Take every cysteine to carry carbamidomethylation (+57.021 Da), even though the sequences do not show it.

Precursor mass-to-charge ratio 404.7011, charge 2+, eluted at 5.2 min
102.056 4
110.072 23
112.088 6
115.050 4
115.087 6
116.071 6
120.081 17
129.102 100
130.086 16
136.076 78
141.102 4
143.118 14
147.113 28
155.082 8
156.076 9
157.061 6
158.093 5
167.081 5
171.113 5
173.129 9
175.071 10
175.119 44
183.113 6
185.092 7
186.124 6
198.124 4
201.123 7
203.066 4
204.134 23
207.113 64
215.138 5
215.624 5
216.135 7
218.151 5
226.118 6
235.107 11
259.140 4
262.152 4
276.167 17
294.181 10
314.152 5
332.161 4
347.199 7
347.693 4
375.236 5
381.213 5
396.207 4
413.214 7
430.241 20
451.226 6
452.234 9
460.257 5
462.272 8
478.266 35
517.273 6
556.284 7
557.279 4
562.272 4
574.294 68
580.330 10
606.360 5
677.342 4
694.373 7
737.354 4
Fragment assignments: y1 = 175.119, y4 = 430.241, y4++ = 215.624, y5 = 517.273, y5++ = 259.140, y6 = 574.294, y7 = 737.354, b2 = 235.107, y1-NH3 = 158.093, y4-NH3 = 413.214, y6-H2O = 556.284, a2 = 207.113, Imm-R-NH3 = 112.088, Imm-Y = 136.076
Potential peptides:
#1 AYGSPSAR [0.99]
Mods: none
Calculated mass: 807.3875 Da
Precursor mass error: +0.2 ppm
Explained intensity: 39%
Organism: Chlamydomonas reinhardtii
Order not shown by the fragments: P5-A7

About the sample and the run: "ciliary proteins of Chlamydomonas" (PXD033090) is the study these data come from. Sample origin: Chlamydomonas reinhardtii. Recorded for this sample: strain: 21gr (CC-1690, mt+); genotype: wild type; material: cilia. enzyme=trypsin. Instrument: Q Exactive HF; fragmentation: HCD.